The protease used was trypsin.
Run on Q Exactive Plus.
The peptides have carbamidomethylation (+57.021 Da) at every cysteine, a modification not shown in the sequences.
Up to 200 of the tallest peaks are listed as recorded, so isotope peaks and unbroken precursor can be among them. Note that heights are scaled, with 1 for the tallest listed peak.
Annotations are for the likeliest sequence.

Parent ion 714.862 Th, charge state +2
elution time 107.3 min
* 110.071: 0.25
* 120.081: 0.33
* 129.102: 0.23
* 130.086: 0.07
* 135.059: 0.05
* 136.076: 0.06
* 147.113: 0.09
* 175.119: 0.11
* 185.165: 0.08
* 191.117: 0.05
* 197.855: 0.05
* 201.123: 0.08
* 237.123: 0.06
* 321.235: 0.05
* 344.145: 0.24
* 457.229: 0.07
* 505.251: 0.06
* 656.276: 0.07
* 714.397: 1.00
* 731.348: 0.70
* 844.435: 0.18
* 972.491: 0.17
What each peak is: y_1 +R = 175.12; y_4 +CLG = 505.25; y_6 +PE = 731.35; y_7 +I = 844.44; y_8 +Q = 972.49; b_3 +LDD = 344.15; b_4 +I = 457.23; a_2 = 201.12
Best hit: LDDIQIPECLGR
Assignment confidence: high
Mods: only the fixed ones | Elemental formula: C60H101N17O21S | Monoisotopic mass: 1427.7079 Da | Matched intensity: 40% | Backbone bonds with an ion: 6 of 11 | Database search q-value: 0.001 | Protein match: High molecular weight rhoptry protein 2 (RhopH2, A0A509AKZ5) | Species: Plasmodium berghei | Order taken from the database: L1-D3, P7-E8, C9-G11